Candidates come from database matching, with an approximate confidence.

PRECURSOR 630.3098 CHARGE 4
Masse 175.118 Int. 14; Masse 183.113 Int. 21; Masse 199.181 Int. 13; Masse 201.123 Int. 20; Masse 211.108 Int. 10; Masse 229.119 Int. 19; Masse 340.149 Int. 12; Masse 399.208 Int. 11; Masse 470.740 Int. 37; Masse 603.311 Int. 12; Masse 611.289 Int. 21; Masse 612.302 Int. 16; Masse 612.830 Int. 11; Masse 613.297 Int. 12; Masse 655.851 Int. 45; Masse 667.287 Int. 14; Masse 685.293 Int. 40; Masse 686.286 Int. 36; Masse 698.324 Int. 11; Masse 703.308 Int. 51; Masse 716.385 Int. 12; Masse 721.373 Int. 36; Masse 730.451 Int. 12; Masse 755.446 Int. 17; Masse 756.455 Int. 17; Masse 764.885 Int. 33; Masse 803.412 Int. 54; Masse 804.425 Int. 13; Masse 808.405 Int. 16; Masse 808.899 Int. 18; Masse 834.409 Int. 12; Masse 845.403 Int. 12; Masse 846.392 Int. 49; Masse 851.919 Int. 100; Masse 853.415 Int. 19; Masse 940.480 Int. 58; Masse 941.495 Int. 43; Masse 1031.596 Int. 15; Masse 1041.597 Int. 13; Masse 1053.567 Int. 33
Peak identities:
- 851.919: y_16++
- 940.480: y_8
- 803.412: y_7
- 703.308: b_6
- 655.851: y_12++
- 685.293: b_6-H2O
- 470.740: y_8++
- 721.373: y_13++
- 686.286: b_6-NH3
- 764.885: y_14++
- 1053.567: y_9
- 183.113: int. IS-H2O
- 201.123: int. IS
- 229.119: int. VE
- 808.405: y_15++
- 175.118: y_1
- 340.149: b_3-NH3
- 716.385: y_6
- 211.108: b_2-NH3
Possible peptides:
- QVEMNTISSSMSGLIHSLGYAHR, probability 99%
Molecular formula: C106H172N32O35S2
Matched intensity: 64%
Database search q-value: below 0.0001
From protein: Glutathione synthetase (NEZAVI_LOCUS12896, A0A9P0HM93)
Protein's organism: Nezara viridula

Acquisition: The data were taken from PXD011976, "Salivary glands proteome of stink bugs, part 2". The origin of the sample is Nezara viridula. Experimental condition: material: salivary glands; sex and stage: mature female; extract: soluble protein extract, trypsin digest. For digestion, trypsin was used. Measurements were performed with Q Exactive Plus as the instrument.